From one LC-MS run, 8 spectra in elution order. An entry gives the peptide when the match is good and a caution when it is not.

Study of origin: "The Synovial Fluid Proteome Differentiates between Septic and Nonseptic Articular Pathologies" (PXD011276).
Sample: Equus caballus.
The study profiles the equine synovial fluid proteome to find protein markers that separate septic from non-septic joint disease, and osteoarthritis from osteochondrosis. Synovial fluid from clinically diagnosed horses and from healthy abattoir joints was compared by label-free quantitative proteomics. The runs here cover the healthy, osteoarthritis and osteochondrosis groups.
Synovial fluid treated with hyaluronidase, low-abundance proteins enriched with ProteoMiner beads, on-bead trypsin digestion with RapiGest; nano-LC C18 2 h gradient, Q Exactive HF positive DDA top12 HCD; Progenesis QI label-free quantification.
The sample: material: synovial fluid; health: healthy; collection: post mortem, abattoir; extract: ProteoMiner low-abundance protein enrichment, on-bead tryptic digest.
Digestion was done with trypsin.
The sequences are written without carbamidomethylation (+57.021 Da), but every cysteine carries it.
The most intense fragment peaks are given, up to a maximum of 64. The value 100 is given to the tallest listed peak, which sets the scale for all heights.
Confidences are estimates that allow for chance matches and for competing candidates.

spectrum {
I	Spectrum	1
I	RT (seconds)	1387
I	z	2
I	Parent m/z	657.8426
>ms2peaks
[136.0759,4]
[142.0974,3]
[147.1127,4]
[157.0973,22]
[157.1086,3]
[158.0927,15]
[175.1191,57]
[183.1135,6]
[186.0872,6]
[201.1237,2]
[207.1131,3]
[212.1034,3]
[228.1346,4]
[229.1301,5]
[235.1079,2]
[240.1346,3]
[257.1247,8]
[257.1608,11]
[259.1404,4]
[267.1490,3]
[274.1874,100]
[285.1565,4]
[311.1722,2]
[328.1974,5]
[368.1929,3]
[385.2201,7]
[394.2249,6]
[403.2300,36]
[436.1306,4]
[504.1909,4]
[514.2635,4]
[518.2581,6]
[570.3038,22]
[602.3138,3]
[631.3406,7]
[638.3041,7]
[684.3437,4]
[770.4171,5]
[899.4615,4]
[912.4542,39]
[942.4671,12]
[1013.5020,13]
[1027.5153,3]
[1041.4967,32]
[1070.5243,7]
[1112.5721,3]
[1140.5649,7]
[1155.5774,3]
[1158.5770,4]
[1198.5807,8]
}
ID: VGAGAGDRLDEVR
Assignment confidence: confident, 99%
Also possible: none found
Modifications: none | Protein match: Apolipoprotein E (APOE, F6VBP9) | Location: 232-244 | Organism: Equus caballus
Ions assigned:
175.1191: y1
274.1874: y2
403.2300: y3
518.2581: y4
631.3406: y5
394.2249: y6++
1158.5770: y11
157.0973: b2
228.1346: b3
285.1565: b4
684.3437: b8
912.4542: b10
1041.4967: b11
1140.5649: b12
157.1086: y1-H2O
158.0927: y1-NH3
257.1608: y2-NH3
385.2201: y3-H2O
770.4171: y6-NH3
942.4671: y8-NH3
1013.5020: y9-NH3
1070.5243: y10-NH3
1198.5807: y12-NH3
267.1490: b4-H2O
1112.5721: a12
186.0872: GAG internal
257.1247: GAGA internal
514.2635: RLDE internal

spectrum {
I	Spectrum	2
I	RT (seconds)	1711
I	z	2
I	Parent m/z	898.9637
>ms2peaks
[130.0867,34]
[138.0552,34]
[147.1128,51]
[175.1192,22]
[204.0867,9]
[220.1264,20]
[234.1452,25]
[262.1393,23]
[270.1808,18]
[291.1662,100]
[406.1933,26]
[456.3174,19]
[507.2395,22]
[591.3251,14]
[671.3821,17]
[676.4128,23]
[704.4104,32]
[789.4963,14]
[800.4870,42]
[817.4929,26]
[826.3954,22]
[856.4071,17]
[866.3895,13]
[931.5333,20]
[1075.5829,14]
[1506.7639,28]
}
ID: RVYATILNSGTNTDGSK
Assignment confidence: confident, 99%
Also possible: none found
Modifications: none | Protein match: Fatty acid synthase (FASN, F7DDN1) | Location: 319-335 | Organism: Equus caballus
Ions assigned:
147.1128: y1
234.1452: y2
291.1662: y3
406.1933: y4
507.2395: y5
866.3895: y9
591.3251: b5
704.4104: b6
817.4929: b7
931.5333: b8
1075.5829: b10
1506.7639: b14
130.0867: y1-NH3
676.4128: a6
789.4963: a7

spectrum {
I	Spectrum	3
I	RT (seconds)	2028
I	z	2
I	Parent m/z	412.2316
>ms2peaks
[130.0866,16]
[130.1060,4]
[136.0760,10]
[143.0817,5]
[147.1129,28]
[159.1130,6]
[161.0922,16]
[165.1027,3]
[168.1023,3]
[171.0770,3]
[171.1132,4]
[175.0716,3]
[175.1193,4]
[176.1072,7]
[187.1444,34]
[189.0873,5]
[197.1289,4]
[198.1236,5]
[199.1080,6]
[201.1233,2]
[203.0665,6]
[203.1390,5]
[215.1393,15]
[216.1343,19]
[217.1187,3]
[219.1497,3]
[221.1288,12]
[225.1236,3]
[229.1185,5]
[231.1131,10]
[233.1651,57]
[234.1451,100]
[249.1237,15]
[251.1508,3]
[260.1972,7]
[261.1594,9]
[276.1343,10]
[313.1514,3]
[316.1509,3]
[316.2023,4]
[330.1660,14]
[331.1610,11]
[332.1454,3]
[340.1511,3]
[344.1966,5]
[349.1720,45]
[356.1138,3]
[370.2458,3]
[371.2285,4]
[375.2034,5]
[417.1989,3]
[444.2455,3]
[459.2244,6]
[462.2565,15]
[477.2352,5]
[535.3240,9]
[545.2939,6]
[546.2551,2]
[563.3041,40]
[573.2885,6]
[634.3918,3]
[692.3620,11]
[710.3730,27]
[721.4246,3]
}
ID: IFTLDSK
Assignment confidence: confident, 99%
Also possible: none found
Modifications: none | Protein match: Complement C3 (C3, A0A9L0RG95) | Location: 222-228 | Organism: Equus caballus
Ions assigned:
147.1129: y1
234.1451: y2
349.1720: y3
462.2565: y4
563.3041: y5
710.3730: y6
261.1594: b2
130.0866: y1-NH3
216.1343: y2-H2O
217.1187: y2-NH3
331.1610: y3-H2O
332.1454: y3-NH3
444.2455: y4-H2O
545.2939: y5-H2O
692.3620: y6-H2O
344.1966: b3-H2O
233.1651: a2
175.0716: DS-CO internal
187.1444: TL-CO internal
197.1289: TL-H2O internal
201.1233: LD-CO internal
203.0665: DS internal
215.1393: TL internal
221.1288: FT-CO internal
229.1185: LD internal
231.1131: FT-H2O internal
249.1237: FT internal
316.1509: LDS internal
330.1660: TLD internal
417.1989: TLDS internal
477.2352: FTLD internal

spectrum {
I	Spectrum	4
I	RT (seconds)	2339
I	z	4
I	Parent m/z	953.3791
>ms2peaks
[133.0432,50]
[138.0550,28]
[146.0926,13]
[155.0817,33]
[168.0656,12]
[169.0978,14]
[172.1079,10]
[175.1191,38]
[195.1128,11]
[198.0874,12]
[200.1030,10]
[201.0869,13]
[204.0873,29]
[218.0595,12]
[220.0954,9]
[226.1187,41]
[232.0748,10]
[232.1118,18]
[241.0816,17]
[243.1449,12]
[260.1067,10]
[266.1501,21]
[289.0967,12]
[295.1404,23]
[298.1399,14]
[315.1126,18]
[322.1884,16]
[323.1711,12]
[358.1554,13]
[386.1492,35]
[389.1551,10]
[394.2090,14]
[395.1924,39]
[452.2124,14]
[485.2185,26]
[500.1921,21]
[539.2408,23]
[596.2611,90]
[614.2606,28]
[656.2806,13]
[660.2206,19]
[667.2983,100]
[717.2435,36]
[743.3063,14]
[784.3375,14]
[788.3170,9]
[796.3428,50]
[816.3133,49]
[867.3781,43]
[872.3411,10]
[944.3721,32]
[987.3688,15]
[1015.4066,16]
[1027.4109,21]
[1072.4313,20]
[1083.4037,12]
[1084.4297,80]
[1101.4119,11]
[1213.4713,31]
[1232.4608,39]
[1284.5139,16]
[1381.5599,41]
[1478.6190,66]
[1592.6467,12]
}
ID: CPGCGQGVQAGCPGACVEEEDGGPPAEGCAEAGGCFR
Assignment confidence: confident, 99%
Also possible: none found
Modifications: only the fixed ones | Protein match: Insulin-like growth factor-binding protein 6 (IGFBP6, A0A9L0RQ35) | Location: 58-94 | Organism: Equus caballus
Ions assigned:
175.1191: y1
322.1884: y2
539.2408: y4
596.2611: y5
667.2983: y6
796.3428: y7
867.3781: y8
1027.4109: y9
1084.4297: y10
1213.4713: y11
1284.5139: y12
1381.5599: y13
1478.6190: y14
1592.6467: y16
315.1126: b3
660.2206: b6
717.2435: b7
816.3133: b8
944.3721: b9
1015.4066: b10
1072.4313: b11
1232.4608: b12
788.3170: y16-NH3++
133.0432: a1
155.0817: PG internal
169.0978: PA internal
172.1079: QA-CO internal
195.1128: PP internal
200.1030: QA internal
201.0869: AE internal
218.0595: GC internal
226.1187: PGA internal
232.0748: AC internal
232.1118: CV-CO internal
260.1067: CV internal
266.1501: PPA internal
289.0967: AGC internal
298.1399: PAE internal
323.1711: GPPA internal
386.1492: AGCP internal
395.1924: PPAE internal
452.2124: PPAEG internal
485.2185: PGACV internal
500.1921: PGCGQ internal
614.2606: PGACVE internal

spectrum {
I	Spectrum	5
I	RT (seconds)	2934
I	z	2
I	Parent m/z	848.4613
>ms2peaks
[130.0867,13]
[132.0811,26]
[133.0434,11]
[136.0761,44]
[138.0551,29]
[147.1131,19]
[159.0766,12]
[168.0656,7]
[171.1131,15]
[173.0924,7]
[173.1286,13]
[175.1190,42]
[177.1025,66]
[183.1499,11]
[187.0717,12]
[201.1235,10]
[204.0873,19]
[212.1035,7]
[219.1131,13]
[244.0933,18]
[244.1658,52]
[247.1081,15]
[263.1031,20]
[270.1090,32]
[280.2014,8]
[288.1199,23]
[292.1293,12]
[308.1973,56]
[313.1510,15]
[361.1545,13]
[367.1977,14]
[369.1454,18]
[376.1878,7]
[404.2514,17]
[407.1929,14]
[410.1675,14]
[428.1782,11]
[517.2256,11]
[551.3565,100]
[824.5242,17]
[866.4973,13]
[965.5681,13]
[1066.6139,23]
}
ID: ADTASALTVDVTPPIPK
Assignment confidence: confident, 99%
Also possible: none found
Modifications: none | Protein match: Golgi reassembly stacking protein 2 (GORASP2, F7BBI4) | Location: 405-421 | Organism: Equus caballus
Ions assigned:
147.1131: y1
244.1658: y2
551.3565: y5
866.4973: y8
965.5681: y9
1066.6139: y10
187.0717: b2
288.1199: b3
517.2256: b6
130.0867: y1-NH3
270.1090: b3-H2O
428.1782: b5-H2O
159.0766: a2
308.1973: PPI internal

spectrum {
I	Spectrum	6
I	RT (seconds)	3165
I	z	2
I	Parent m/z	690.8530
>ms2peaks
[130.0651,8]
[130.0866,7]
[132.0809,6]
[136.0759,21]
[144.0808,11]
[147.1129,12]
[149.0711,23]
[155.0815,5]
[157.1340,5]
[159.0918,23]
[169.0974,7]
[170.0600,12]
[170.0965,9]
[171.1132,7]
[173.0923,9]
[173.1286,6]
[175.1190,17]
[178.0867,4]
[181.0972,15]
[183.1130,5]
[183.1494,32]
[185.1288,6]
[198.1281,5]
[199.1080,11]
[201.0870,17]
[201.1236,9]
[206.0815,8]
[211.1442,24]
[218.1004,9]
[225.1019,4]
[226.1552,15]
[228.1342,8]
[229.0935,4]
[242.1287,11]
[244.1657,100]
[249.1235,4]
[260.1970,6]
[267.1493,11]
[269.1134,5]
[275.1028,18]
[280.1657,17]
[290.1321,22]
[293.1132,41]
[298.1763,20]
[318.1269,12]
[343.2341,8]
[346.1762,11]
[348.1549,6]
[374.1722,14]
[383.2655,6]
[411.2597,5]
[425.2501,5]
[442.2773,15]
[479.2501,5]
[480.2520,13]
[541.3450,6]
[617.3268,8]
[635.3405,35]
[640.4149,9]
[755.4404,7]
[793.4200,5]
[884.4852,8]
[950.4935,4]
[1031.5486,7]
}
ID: WMIAYNNLDLK
Assignment confidence: fairly confident, 90%
Also possible: none found
Modifications: none | Protein match: C-1-tetrahydrofolate synthase, cytoplasmic (MTHFD1, A0A9L0SVF2) | Location: 303-313 | Organism: Equus caballus
Ions assigned:
147.1129: y1
260.1970: y2
950.4935: y8
318.1269: b2
130.0866: y1-NH3
290.1321: a2
136.0759: immonium Y
159.0918: immonium W

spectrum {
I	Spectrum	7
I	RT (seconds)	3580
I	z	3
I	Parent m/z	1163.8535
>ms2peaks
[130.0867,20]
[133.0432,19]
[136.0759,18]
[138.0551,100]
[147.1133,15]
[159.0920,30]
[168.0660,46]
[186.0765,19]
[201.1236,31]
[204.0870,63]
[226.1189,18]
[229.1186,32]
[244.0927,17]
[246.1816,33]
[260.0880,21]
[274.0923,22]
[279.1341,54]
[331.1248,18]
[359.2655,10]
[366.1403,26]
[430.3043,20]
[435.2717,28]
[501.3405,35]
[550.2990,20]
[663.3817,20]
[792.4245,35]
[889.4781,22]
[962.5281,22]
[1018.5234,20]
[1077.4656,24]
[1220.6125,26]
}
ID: TKCDEWSAVSGDALECTTEETTEDCIAAIVK
Assignment confidence: fairly confident, 90%
Also possible: none found
Modifications: only the fixed ones | Protein match: Transferrin (TF, F6PKE1) | Location: 322-352 | Organism: Equus caballus
Ions assigned:
147.1133: y1
246.1816: y2
359.2655: y3
430.3043: y4
501.3405: y5
889.4781: y8
1018.5234: y9
1220.6125: y11
1077.4656: b9
130.0867: y1-NH3
244.0927: GDA internal
260.0880: SGD internal
331.1248: SGDA internal
133.0432: immonium C(cam)
159.0920: immonium W

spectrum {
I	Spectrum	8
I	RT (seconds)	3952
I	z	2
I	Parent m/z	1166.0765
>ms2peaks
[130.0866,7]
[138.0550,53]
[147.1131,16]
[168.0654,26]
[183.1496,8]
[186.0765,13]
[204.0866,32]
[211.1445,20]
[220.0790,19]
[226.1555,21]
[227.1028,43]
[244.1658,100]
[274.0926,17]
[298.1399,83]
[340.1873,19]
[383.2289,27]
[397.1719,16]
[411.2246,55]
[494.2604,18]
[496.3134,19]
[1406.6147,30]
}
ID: IPEALTGPPSDFGLFLSDDDPK
Assignment confidence: tentative, 60%
Also possible: none found
Ions assigned:
147.1131: y1
244.1658: y2
211.1445: b2
340.1873: b3
411.2246: b4
130.0866: y1-NH3
226.1555: y2-H2O
183.1496: a2
383.2289: a4
298.1399: PEA internal
397.1719: PPSD internal